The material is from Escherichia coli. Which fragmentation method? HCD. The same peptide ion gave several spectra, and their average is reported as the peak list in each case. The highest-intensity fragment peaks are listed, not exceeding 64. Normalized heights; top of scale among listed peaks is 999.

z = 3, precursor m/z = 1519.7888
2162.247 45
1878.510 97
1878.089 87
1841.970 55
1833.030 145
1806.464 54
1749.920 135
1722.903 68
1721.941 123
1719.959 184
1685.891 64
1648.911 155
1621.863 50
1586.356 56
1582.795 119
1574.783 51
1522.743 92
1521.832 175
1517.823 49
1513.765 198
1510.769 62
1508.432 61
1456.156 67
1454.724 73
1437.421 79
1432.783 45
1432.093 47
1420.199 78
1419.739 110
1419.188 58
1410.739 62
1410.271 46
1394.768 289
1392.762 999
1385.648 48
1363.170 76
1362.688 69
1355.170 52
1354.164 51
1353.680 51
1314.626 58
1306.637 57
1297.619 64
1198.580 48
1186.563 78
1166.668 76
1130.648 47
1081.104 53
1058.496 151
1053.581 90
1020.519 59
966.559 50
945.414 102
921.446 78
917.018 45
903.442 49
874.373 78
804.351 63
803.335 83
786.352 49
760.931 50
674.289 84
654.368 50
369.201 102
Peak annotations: 369.201 y3 +GHR; 654.368 y6 +TAI; 966.559 y9 +AQL; 1053.581 y10 +S; 1166.668 y11 +L; 1392.762 y13 +PE; 760.931 y14 2+ +K; 1648.911 y15 +Q; 1719.959 y16 +A; 1833.030 y17 +L; 917.018 y17 2+; 1081.104 y20 2+ +NTI; 1130.648 y21 2+ +V; 1410.271 y26 2+; 1721.941 y33 2+; 674.289 b6; 803.335 b7 +E; 874.373 b8 +A; 945.414 b9 +A; 1058.496 b10 +L; 1186.563 b12 +GA; 1314.626 b14 +GA; 1385.648 b15 +A; 1306.637 b26 2+; 1363.170 b27 2+ +I; 1419.739 b28 2+ +L; 1354.164 b27-H2O 2+; 1510.769 b30-NH3 2+; 1574.783 b31-NH3 2+; 1513.765 parent-H2O 3+; 804.351 b7 iso1
Sequence: MDGNKQEAALGAGAAHSEALN[Deamidated]FIVNTILAQKPELSAQLTAIGHR
Match confidence: fairly confident, 85%
Lower-ranked matches: MDGNKQEAALGAGAAHSEALNFIVN[Deamidated]TILAQKPELSAQLTAIGHR (doubtful, 15%)
The peaks do not settle the modification site.
Elemental formula: C197H322N58O64S; Cleavages seen: 23 of 43; Protein match: Acetate kinase (ackA, P0A6A3)